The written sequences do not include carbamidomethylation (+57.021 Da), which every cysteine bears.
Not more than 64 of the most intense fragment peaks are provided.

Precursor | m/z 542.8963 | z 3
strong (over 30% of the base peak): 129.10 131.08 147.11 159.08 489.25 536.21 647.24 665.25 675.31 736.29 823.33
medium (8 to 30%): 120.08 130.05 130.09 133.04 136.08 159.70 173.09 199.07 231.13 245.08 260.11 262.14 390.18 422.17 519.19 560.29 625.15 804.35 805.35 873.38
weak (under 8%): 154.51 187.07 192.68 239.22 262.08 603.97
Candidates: {"KTCVADESAENCDK": "99%"}
Theoretical neutral mass: 1625.6661 Da | Backbone bonds with an ion: 11 of 13 | Source protein: Albumin (ALB, P02768) | Taxon: Homo sapiens | Observed mass: 1625.667 Da | Order taken from the database: K1-C3
Annotation: {"665.25": "y5", "736.29": "y6", "536.21": "y4", "129.10": "y1-H2O", "823.33": "y7", "675.31": "b6", "131.08": "internal SA-CO", "647.24": "y5-H2O", "489.25": "b4", "147.11": "y1", "159.08": "internal SA", "133.04": "imm. C(cam)", "804.35": "b7", "422.17": "y3", "245.08": "internal DE", "262.14": "y2", "560.29": "b5", "130.09": "y1-NH3", "873.38": "b8-H2O", "260.11": "internal CV", "390.18": "b3", "519.19": "y4-NH3", "187.07": "internal AD", "262.08": "internal TC"}

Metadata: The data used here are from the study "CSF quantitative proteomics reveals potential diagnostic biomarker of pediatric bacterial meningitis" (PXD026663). Organism: Homo sapiens. Protease: trypsin. Data were collected on Q Exactive. Peaks come from MaxQuant's processed lists, in which most multiply charged fragments are given as 1+.